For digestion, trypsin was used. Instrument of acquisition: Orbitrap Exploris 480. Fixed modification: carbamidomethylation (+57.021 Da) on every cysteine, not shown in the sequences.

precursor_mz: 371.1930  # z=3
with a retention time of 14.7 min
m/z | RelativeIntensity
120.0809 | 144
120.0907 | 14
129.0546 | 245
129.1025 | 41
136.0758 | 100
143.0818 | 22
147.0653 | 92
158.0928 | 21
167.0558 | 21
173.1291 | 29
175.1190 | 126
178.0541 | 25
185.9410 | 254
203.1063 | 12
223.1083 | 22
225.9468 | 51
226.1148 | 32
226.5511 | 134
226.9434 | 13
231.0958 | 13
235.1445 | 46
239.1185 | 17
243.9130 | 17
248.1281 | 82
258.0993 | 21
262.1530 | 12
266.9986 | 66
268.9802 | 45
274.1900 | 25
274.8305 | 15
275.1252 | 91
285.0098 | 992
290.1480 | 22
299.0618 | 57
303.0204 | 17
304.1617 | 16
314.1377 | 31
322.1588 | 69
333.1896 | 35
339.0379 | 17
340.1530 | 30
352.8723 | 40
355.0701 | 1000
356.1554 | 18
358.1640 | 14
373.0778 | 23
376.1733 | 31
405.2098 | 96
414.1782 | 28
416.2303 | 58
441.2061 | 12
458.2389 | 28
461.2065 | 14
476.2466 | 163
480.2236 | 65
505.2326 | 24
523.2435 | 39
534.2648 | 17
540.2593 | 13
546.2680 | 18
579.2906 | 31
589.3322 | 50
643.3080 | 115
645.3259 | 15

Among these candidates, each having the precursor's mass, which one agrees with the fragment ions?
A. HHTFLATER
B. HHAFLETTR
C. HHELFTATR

Answer: A, HHTFLATER.

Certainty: confident
Peak labels: 476.2466 y(4), 120.0809 imm(F), 175.1190 y(1), 405.2098 y(3), 275.1252 b(2), 589.3322 y(5), 523.2435 b(4), 376.1733 b(3), 458.2389 y(4)-H2O, 505.2326 b(4)-H2O, 158.0928 y(1)-NH3, 304.1617 y(2), 358.1640 b(3)-H2O, 203.1063 y(3)++